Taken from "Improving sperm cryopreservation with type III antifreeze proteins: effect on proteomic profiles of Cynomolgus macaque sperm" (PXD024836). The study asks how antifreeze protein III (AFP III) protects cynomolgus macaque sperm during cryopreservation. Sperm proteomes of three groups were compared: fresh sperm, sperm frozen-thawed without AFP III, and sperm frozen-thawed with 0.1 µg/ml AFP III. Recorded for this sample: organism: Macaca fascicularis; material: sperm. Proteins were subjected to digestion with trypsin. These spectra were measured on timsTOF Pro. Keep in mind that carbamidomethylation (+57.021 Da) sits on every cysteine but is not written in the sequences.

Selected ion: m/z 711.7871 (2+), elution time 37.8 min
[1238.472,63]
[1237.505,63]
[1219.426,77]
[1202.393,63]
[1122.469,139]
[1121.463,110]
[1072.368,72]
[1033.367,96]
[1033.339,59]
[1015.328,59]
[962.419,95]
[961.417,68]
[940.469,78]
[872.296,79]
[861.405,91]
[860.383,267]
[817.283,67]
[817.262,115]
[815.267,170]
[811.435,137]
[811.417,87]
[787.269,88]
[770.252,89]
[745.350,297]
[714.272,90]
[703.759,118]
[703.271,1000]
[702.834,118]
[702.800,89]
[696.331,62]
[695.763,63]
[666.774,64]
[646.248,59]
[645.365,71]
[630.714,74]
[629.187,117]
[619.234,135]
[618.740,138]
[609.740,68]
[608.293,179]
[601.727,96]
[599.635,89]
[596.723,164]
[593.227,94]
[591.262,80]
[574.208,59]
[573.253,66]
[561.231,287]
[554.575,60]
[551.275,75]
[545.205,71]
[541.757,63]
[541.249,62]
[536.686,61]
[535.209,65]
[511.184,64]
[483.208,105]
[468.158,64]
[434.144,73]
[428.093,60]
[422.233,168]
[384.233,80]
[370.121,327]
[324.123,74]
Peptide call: WDCTDHGEAFGK, confident
Chemical formula: C61H83N17O21S | Mass error: -5.2 ppm | Bond coverage: 10 of 11 | Observed mass: 1421.560 Da | Stretches of unproven order: G11-K12
Fragment matches:
703.27	precursor-NH3²⁺
745.35	y_7
561.23	y_10²⁺
860.38	y_8
608.29	y_6
815.27	b_6
422.23	y_4
1122.47	y_10 iso1
618.74	y_11²⁺
1121.46	y_10
787.27	a_6
591.26	y_6-NH3
872.30	b_7
1219.43	b_10
551.28	y_5
324.12	HGE internal
434.14	a_3
1072.37	b_9
961.42	y_9
609.74	y_11-H2O²⁺
536.69	b_9²⁺